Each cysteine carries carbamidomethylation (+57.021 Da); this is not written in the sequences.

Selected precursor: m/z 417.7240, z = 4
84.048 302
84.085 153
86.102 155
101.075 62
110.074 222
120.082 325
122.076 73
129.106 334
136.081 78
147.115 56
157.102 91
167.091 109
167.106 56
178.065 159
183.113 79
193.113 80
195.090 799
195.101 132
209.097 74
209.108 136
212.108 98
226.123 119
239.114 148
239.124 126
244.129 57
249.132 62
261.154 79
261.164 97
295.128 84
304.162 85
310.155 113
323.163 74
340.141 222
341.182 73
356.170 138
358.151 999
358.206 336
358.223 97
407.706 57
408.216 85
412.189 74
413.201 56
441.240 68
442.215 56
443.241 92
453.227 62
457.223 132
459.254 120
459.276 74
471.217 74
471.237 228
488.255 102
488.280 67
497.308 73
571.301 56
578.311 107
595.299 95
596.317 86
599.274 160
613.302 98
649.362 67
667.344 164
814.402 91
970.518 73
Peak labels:
ion	m/z
b3	358.151
b2	195.090
y3	358.206
immonium F	120.082
b4	471.237
b3-H2O	340.141
immonium H	110.074
y6	667.344
int(HT)	239.114
int(FAH)	356.170
int(FAHT)	457.223
y4	459.254
a2	167.091
y5-H2O	578.311
a4	443.241
y5	596.317
y2	261.154
y3-NH3	341.182
y9	970.518
y4-H2O	441.240
b4-H2O	453.227
y2-NH3	244.129
y1	147.115
Putative IDs:
- GHYLQVGVFAHTPNK (very strong, 99%)
Elemental formula: C77H114N22O20 | Mass error: +5.3 ppm | Matched intensity: 53% | Cleavages seen: 10 of 14 | Measured neutral mass: 1666.867 Da | Order taken from the database: G1-H2, Q5-V6, G7-F9

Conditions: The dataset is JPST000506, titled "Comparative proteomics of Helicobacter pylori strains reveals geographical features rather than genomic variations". Sample conditions: organism: Helicobacter pylori. The digestion used trypsin.